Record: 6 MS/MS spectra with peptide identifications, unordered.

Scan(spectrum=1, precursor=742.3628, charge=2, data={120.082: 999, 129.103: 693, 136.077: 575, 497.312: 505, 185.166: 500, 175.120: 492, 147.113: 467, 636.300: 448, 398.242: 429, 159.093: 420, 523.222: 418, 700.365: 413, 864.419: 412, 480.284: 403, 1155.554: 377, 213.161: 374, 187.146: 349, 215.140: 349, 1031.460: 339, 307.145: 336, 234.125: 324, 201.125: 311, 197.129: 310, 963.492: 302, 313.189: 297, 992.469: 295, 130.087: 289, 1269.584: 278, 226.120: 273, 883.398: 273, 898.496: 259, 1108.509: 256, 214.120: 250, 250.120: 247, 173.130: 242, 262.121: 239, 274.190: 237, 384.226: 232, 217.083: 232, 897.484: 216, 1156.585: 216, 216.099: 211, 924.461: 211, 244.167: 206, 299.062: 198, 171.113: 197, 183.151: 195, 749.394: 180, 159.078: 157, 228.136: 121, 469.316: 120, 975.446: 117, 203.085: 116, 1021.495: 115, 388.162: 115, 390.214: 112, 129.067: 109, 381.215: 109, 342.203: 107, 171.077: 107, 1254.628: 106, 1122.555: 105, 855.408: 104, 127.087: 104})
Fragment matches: 147.113 -> y1 +K; 307.145 -> y2 +C(cam); 523.222 -> y4 +SE; 636.300 -> y5 +L; 749.394 -> y6 +I; 864.419 -> y7 +D; 992.469 -> y8 +Q; 1155.554 -> y9 +Y; 1269.584 -> y10 +N; 215.140 -> b2 +LT; 129.103 -> y1-H2O; 130.087 -> y1-NH3; 975.446 -> y8-NH3; 197.129 -> b2-H2O; 187.146 -> a2; 342.203 -> int. DIL; 136.077 -> imm Y
Shortlist:
1) LTNYQDILSEC(cam)K, probability 0.99
Error: +5.8 ppm
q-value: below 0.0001
Measured neutral mass: 1482.711 Da

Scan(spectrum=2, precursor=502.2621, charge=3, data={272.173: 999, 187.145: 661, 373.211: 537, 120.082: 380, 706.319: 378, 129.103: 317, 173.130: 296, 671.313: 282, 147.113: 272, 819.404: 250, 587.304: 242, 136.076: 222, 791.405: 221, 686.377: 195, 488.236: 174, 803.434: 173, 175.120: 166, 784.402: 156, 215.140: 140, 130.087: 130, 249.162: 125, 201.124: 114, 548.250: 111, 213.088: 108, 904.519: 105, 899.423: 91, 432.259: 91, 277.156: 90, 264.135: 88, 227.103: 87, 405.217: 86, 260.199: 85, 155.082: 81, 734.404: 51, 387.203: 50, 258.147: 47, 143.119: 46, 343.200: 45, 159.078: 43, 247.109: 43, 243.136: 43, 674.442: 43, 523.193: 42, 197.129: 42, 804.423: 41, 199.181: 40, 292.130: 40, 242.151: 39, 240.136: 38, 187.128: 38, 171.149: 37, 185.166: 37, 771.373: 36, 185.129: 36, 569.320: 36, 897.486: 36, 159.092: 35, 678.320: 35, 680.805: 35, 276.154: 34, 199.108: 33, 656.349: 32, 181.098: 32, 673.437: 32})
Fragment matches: 147.113 -> y1 +K; 276.154 -> y2 +E; 373.211 -> y3 +P; 488.236 -> y4 +D; 587.304 -> y5 +V; 686.377 -> y6 +V; 548.250 -> b4; 706.319 -> b6 +TG; 819.404 -> b7 +L; 129.103 -> y1-H2O; 130.087 -> y1-NH3; 258.147 -> y2-H2O; 671.313 -> b12-NH3++; 678.320 -> a6; 791.405 -> a7; 120.082 -> imm F
Shortlist:
1) FREDTGLVVDPEK, probability 0.99
Error: +5.0 ppm
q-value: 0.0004
Measured neutral mass: 1503.764 Da

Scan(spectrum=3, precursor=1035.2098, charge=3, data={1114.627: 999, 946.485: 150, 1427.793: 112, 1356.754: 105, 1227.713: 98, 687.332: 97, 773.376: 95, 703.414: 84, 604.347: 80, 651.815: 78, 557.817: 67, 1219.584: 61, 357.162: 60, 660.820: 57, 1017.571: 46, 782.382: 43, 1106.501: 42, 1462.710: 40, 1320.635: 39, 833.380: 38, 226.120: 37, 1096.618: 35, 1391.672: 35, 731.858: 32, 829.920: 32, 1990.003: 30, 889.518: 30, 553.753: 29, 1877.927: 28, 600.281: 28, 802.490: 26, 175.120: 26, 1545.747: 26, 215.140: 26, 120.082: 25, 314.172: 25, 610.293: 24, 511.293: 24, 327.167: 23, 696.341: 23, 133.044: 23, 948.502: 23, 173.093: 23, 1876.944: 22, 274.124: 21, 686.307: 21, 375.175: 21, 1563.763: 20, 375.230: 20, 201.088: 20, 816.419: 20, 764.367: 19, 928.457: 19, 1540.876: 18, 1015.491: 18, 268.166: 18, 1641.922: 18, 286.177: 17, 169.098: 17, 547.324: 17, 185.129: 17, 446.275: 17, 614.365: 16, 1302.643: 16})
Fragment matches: 175.120 -> y1 +R; 446.275 -> y4 +ASL; 547.324 -> y5 +T; 604.347 -> y6 +G; 703.414 -> y7 +V; 802.490 -> y8 +V; 889.518 -> y9 +S; 1017.571 -> y11 +AG; 1114.627 -> y12 +P; 557.817 -> y12++; 1227.713 -> y13 +L; 614.365 -> y13++; 1356.754 -> y14 +E; 1427.793 -> y15 +A; 1540.876 -> y16 +L; 1641.922 -> y17 +T; 686.307 -> b6; 833.380 -> b7 +F; 1106.501 -> b9 +IC(cam); 553.753 -> b9++; 1219.584 -> b10 +L; 610.293 -> b10++; 1320.635 -> b11 +T; 660.820 -> b11++; 1391.672 -> b12 +A; 696.341 -> b12++; 1462.710 -> b13 +A; 731.858 -> b13++; 1563.763 -> b14 +T; 782.382 -> b14++; 1990.003 -> b18; 1096.618 -> y12-H2O; 928.457 -> b8-H2O; 651.815 -> b11-H2O++; 687.332 -> b12-H2O++; 1545.747 -> b14-H2O; 773.376 -> b14-H2O++; 829.920 -> b15-H2O++; 169.098 -> int. PA; 173.093 -> int. TA; 185.129 -> int. LA; 201.088 -> int. AE; 215.140 -> int. LT; 226.120 -> int. PAG; 268.166 -> int. LTA-H2O; 274.124 -> int. IC(cam); 286.177 -> int. LTA; 314.172 -> int. LAE; 357.162 -> int. C(cam)LT-H2O; 375.175 -> int. C(cam)LT; 511.293 -> int. PAGSVV; 120.082 -> imm F; 133.044 -> imm C(cam)
Shortlist:
1) EDVRDAFIC(cam)LTAATLAELPAGSVVGTASLR, probability 0.99
Error: +1.8 ppm
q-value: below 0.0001
Measured neutral mass: 3102.608 Da

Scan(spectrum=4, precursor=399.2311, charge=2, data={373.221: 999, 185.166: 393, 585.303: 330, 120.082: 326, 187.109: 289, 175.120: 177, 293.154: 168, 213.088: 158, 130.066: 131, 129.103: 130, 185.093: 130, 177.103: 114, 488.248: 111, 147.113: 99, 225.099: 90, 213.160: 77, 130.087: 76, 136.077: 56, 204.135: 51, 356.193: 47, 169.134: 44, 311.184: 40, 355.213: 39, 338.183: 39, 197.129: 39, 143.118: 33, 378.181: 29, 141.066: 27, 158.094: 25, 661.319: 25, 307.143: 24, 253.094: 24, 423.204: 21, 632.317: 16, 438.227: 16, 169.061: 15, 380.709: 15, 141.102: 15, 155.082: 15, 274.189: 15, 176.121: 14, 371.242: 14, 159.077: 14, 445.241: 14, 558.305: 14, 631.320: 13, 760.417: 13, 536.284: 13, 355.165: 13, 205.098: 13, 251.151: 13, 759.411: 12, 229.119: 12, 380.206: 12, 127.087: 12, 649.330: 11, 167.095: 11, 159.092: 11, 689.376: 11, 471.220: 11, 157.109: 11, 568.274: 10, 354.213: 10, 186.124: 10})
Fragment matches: 175.120 -> y1 +R; 373.221 -> y3 +PT; 488.248 -> y4 +D; 585.303 -> y5 +P; 293.154 -> y5++; 213.160 -> b2 +LV; 157.109 -> y1-H2O; 158.094 -> y1-NH3; 355.213 -> y3-H2O; 356.193 -> y3-NH3; 471.220 -> y4-NH3; 568.274 -> y5-NH3; 185.166 -> a2; 169.134 -> int. VP-CO; 185.093 -> int. PD-CO; 197.129 -> int. VP; 213.088 -> int. PD; 176.121 -> y1 isotope
Shortlist:
1) LVPDPTR, probability 0.90
Error: +4.2 ppm
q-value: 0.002
Measured neutral mass: 796.448 Da

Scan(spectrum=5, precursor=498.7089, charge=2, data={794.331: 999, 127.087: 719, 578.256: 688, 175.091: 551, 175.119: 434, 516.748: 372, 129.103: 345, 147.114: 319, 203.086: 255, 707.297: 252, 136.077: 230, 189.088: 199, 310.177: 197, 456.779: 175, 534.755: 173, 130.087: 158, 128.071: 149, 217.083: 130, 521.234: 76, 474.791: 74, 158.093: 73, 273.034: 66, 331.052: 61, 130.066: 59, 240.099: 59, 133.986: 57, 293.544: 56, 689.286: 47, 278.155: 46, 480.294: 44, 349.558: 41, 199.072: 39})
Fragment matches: 175.119 -> y1 +R; 521.234 -> y5; 578.256 -> y6 +G; 707.297 -> y7 +E; 794.331 -> y8 +S; 203.086 -> b2 +AM; 158.093 -> y1-NH3; 689.286 -> y7-H2O; 175.091 -> a2; 189.088 -> int. SE-CO; 199.072 -> int. SE-H2O; 217.083 -> int. SE
Shortlist:
1) AMSEGGSSDR, probability 0.99
Error: +5.4 ppm
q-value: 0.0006
Measured neutral mass: 995.403 Da

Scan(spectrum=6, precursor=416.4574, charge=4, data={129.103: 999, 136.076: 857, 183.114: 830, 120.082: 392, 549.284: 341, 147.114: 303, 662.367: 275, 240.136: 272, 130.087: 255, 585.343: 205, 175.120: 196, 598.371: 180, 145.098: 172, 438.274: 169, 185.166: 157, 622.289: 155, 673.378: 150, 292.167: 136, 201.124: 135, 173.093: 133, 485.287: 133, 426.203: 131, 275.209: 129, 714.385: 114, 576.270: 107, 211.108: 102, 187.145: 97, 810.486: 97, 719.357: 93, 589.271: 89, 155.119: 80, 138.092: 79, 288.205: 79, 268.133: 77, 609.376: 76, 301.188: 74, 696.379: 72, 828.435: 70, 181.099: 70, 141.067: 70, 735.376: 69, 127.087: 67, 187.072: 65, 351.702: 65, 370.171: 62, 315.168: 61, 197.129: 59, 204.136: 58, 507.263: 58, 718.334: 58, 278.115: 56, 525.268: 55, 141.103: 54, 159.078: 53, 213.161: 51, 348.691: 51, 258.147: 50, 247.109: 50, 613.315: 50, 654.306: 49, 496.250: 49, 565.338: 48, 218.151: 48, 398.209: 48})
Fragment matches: 147.114 -> y1 +K; 275.209 -> y2 +K; 438.274 -> y3 +Y; 585.343 -> y4 +F; 714.385 -> y5 +E; 828.435 -> y6 +N; 496.250 -> y7++ +Y; 129.103 -> y1-H2O; 130.087 -> y1-NH3; 696.379 -> y5-H2O; 348.691 -> y5-H2O++; 211.108 -> b2-H2O; 525.268 -> b5-H2O; 201.124 -> a2; 315.168 -> int. EKG; 120.082 -> imm F; 136.076 -> imm Y
Shortlist:
1) EVEKGEYNEFYKK, probability 0.99
Error: +4.1 ppm
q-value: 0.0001
Measured neutral mass: 1661.800 Da

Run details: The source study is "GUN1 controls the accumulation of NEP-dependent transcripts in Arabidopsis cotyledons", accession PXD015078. The sample was obtained from Arabidopsis thaliana. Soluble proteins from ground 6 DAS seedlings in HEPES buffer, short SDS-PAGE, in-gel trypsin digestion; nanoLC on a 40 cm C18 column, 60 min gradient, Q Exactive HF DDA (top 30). Protease: trypsin.